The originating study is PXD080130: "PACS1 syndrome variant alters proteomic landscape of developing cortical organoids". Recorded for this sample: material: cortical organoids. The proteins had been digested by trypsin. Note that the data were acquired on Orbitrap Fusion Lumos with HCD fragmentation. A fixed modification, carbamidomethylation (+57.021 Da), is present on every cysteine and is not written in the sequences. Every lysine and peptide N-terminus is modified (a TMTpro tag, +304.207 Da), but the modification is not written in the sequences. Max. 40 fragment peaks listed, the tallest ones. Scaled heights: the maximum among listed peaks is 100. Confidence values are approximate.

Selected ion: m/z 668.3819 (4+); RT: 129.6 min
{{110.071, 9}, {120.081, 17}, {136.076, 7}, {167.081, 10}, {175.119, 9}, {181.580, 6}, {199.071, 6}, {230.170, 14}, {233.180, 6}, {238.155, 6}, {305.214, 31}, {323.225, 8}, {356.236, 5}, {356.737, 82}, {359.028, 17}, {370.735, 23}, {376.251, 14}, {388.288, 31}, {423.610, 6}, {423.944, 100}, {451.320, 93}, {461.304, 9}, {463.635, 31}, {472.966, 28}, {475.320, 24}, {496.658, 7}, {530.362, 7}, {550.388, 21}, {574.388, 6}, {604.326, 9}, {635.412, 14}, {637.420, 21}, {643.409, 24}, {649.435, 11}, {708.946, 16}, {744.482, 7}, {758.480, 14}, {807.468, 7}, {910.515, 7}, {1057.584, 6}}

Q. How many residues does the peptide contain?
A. 16 amino acid residues.

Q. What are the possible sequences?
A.
1) AVVS(+79.97)PPKFVFGSESVK	0.99

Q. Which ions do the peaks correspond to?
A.
imm F	120.081
tag ion	305.214
b(1)+	376.251
y(1)+	451.320
b(2)+	475.320
y(2)+	550.388
b(3)+	574.388
b(7)-H3PO4++	635.412
y(3)+	637.420
b(4)-H3PO4+	643.409
b(8)-H3PO4++	708.946
b(9)-H3PO4++	758.480
b(9)++	807.468
y(6)+	910.515
y(7)+	1057.584

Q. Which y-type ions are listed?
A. y1, y2, y3, y6 and y7.

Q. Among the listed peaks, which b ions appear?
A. b1, b2, b3 and b9.

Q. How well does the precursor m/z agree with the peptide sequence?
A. The deviation from the calculated m/z of 668.3827 is -1.1 ppm.